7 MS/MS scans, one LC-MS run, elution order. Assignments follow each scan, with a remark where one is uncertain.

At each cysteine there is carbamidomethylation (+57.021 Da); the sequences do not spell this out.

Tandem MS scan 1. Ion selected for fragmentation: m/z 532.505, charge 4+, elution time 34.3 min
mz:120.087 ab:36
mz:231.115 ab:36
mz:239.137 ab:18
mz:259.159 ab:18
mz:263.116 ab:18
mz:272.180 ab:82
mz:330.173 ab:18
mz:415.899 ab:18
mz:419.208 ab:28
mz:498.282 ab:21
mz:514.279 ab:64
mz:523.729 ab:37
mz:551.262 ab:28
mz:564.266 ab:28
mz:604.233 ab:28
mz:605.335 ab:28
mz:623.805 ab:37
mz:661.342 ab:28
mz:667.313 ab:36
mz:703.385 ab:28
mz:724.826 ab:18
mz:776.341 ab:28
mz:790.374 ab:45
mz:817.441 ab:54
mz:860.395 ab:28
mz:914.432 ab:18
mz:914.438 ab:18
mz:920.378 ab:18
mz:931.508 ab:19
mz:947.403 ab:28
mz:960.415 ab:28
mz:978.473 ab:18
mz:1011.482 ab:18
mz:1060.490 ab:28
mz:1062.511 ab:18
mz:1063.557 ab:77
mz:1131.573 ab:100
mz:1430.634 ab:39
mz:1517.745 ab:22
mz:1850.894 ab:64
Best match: EFVRFDSDAENPRYEPR (90%)
Modified residues: none | Matched intensity: 39% | Measured neutral mass: 2125.991 Da
Fragment matches: internal RFD at 419.208, b_4-H2O at 514.279, y_4 at 564.266, y_10++ at 623.805, b_5-H2O at 661.342, y_11++ at 667.313, y_12++ at 724.826, y_6 at 817.441, y_7-NH3 at 914.438, y_9 at 1131.573, y_12-H2O at 1430.634, y_15 at 1850.894

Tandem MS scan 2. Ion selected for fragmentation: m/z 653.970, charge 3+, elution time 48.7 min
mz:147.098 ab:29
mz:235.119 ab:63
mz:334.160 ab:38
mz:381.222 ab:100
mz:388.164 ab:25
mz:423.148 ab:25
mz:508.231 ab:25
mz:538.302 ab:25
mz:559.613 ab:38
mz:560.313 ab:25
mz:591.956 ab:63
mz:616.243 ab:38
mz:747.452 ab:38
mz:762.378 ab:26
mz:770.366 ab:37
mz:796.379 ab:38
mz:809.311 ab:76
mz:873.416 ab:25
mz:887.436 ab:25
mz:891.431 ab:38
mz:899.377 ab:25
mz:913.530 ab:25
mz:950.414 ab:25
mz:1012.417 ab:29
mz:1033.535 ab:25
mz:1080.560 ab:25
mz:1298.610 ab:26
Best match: ADPHLCDFLESHYLDK (90%)
Modified residues: only the fixed ones | Matched intensity: 26% | Measured neutral mass: 1958.888 Da
Fragment matches: internal SHY at 388.164, internal PHLC at 508.231, y_6 at 762.378, y_12++ at 770.366, b_7 at 809.311, y_7-H2O at 873.416, y_7 at 891.431

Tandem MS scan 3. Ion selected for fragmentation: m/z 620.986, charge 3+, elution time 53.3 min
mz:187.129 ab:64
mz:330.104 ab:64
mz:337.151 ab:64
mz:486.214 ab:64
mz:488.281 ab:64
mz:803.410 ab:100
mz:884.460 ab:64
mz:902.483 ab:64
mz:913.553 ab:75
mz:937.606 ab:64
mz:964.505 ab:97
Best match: EGSVMLQVDVDTVNGGLK (60%)
Measured neutral mass: 1859.936 Da
Fragment matches: y_5 at 488.281, y_8 at 803.410, y_9 at 902.483

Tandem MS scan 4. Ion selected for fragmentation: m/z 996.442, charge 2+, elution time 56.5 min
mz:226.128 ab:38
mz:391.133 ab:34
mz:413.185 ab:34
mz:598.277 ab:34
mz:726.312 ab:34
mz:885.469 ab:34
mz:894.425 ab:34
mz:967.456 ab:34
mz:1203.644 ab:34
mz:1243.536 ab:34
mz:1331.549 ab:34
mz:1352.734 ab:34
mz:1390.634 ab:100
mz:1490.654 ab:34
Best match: ENMQVFEFQLTSEDM(ox)K (60%)
Measured neutral mass: 1990.869 Da
Fragment matches: y_8 at 967.456, y_10 at 1243.536, y_11 at 1390.634

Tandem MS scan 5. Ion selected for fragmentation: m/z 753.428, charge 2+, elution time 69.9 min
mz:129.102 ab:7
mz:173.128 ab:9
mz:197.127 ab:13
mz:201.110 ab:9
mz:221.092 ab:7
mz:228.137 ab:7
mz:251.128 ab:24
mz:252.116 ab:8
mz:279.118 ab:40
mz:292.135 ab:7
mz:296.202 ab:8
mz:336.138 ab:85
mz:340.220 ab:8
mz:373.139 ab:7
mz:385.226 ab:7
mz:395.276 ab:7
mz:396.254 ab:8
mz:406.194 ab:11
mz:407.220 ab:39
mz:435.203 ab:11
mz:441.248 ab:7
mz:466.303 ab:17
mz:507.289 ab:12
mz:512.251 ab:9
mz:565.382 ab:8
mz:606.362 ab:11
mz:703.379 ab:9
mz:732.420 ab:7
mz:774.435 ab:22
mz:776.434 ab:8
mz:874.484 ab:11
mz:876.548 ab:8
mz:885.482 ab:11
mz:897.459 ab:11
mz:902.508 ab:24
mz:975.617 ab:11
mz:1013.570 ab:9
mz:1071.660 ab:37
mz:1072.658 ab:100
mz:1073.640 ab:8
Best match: MFGVPVVVAVNVFK (90%)
Modified residues: none | Matched intensity: 33% | Measured neutral mass: 1504.841 Da
Fragment matches: y_1-H2O at 129.102, b_2 at 279.118, b_3 at 336.138, b_4 at 435.203, internal PVVVA at 466.303, y_4 at 507.289, y_5 at 606.362, y_10 at 1071.660

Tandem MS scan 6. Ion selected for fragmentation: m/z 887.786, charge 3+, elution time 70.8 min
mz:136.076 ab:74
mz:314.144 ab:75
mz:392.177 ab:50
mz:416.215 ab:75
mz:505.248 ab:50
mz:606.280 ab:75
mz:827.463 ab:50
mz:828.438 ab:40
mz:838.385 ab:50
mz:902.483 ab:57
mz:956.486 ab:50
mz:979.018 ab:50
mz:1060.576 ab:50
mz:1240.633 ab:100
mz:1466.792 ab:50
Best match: NAQLDYVDLYIIHFPMALQPGDK (90%)
Modified residues: none | Matched intensity: 53% | Measured neutral mass: 2660.336 Da
Fragment matches: Imm-Y at 136.076, b_3 at 314.144, y_4 at 416.215, y_9 at 956.486, y_17++ at 979.018, y_11 at 1240.633, y_13 at 1466.792

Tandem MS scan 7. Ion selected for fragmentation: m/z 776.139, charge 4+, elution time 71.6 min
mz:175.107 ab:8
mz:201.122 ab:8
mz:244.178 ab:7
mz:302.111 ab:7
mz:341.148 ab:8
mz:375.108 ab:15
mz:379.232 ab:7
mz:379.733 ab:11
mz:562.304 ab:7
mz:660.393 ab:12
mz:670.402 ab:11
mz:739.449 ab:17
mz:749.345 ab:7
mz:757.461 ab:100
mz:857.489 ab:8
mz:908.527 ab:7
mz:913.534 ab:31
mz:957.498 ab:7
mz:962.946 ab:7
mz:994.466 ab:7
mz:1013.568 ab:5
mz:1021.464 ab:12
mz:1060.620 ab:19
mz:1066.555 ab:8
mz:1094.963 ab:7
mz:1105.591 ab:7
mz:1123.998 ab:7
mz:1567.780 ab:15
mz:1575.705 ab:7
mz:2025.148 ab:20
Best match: GSDDPDQIREGVLDAMGDVAFGVPSVIVSR (60%)
Measured neutral mass: 3100.527 Da
Fragment matches: internal PDQ at 341.148, b_4 at 375.108, y_7++ at 379.232, y_6 at 660.393, y_7-H2O at 739.449, b_14++ at 749.345, y_7 at 757.461, y_9 at 913.534, y_19-H2O++ at 957.498, b_20++ at 1021.464, y_10 at 1060.620

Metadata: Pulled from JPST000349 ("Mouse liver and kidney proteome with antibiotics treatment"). The sample under study is from Mus musculus. Conditions of this sample: material: liver. The protease here was trypsin. These spectra were measured on TripleTOF 5600.